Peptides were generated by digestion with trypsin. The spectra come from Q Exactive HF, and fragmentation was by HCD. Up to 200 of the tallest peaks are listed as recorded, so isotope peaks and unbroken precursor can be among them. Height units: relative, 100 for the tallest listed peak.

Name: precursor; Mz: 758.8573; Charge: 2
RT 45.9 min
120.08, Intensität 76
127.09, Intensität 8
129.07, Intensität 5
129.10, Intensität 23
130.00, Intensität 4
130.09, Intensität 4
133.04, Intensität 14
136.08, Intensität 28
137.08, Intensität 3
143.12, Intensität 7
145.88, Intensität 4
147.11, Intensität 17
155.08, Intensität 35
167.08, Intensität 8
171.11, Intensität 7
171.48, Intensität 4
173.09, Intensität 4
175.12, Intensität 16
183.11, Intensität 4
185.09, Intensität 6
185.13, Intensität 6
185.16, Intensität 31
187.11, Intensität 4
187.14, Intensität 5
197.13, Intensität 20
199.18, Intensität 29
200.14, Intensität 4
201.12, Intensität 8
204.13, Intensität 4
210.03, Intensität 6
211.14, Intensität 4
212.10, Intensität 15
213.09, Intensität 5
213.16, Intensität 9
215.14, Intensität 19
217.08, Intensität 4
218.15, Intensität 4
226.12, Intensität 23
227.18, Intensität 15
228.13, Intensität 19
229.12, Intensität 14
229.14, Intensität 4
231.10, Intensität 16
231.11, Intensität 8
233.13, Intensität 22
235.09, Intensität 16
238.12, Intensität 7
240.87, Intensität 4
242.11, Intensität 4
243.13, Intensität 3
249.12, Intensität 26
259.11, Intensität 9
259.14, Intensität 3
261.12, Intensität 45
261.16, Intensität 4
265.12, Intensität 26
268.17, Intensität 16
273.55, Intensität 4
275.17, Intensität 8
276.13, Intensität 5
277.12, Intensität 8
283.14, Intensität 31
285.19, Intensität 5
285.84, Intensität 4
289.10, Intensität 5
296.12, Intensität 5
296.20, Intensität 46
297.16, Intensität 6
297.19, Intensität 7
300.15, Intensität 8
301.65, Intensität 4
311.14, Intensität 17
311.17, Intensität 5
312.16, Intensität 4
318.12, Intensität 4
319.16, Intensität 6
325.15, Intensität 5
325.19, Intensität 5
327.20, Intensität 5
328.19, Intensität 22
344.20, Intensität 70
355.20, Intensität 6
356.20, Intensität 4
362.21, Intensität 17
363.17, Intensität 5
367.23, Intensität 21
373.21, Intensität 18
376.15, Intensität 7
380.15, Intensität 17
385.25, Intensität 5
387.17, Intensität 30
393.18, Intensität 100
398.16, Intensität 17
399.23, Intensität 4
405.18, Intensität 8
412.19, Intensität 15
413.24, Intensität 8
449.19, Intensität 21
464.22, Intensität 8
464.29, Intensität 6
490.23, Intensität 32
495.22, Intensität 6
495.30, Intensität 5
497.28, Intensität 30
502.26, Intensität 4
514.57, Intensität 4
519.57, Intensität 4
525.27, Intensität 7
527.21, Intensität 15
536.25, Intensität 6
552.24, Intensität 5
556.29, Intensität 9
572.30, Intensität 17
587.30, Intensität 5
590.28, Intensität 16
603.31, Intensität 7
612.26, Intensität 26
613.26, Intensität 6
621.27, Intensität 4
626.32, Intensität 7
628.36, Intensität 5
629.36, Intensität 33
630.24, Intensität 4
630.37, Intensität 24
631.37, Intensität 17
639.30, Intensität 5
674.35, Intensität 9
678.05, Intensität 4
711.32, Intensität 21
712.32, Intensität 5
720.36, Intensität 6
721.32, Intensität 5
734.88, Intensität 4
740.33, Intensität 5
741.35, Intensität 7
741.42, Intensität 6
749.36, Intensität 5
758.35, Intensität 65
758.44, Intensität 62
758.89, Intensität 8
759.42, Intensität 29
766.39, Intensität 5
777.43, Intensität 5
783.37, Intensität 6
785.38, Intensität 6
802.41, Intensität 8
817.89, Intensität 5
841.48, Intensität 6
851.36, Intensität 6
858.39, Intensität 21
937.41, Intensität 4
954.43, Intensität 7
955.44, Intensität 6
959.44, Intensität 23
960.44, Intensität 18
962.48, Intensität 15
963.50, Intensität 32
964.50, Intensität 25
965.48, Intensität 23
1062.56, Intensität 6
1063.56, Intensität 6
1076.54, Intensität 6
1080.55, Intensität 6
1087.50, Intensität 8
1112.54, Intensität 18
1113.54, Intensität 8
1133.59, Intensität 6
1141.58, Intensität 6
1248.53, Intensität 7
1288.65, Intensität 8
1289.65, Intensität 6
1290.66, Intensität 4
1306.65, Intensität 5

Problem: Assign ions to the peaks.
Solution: Imm-F (120.08), y1-18 (129.10), y1-17 (130.09), Imm-Y (136.08), Imm-Y isotope (137.08), y1 (147.11), y2-17 (187.11), y2 (204.13), a2 (249.12), b2-18 (259.11), b2 (277.12), y3 (319.16), b3-18 (387.17), b3 (405.18), y5 (490.23), b4 (552.24), y6 (603.31), y7 (674.35), y8-17 (785.38), y8 (802.41), y9 (965.48), y10 (1112.54), y10 isotope (1113.54)

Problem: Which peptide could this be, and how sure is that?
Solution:
  EFQFYQAIGNDGK, probability 99%
Probable co-eluting peptide: IIFDGQNVAALPEK (2+, m/z 757.91): b2 (227.18), y3 (373.21), y6 (628.36), y8 (841.48), y11 (1141.58), y12 (1288.65)